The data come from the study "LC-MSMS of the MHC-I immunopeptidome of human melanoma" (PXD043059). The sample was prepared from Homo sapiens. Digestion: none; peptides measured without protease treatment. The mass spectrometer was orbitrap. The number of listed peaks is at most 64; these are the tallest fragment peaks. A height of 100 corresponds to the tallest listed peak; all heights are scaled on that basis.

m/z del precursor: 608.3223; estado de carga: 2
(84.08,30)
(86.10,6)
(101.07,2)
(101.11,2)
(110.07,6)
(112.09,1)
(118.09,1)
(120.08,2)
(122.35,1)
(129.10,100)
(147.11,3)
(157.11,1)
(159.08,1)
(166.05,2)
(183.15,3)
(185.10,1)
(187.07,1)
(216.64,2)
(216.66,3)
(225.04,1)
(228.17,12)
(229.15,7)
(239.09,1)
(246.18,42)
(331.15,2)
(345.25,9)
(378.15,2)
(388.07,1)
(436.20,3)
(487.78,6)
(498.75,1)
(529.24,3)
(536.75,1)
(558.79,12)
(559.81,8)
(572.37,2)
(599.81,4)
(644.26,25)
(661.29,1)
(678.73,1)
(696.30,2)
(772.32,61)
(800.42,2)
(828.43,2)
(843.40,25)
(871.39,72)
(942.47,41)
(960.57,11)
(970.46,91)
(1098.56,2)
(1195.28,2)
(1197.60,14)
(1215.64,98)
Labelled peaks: 1215.64: prec; 970.46: b8; 871.39: b7; 772.32: b6; 246.18: y2; 942.47: a8; 84.08: imm K-NH3; 644.26: b5; 843.40: a7; 228.17: y2-H2O; 345.25: y3; 229.15: y2-NH3; 599.81: prec-NH3²⁺; 436.20: b7²⁺; 529.24: b4; 1098.56: b9; 378.15: b6-NH3²⁺; 572.37: y5; 101.07: imm Q; 101.11: imm K; 118.09: y1; 112.09: imm R-NH3
Candidate peptides:
1. RENEDQVVKV (99%)
PTMs: none
Mass error: +3.7 ppm
Explained intensity: 73%
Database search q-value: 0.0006
Measured neutral mass: 1214.630 Da
Order taken from the database: R1-E4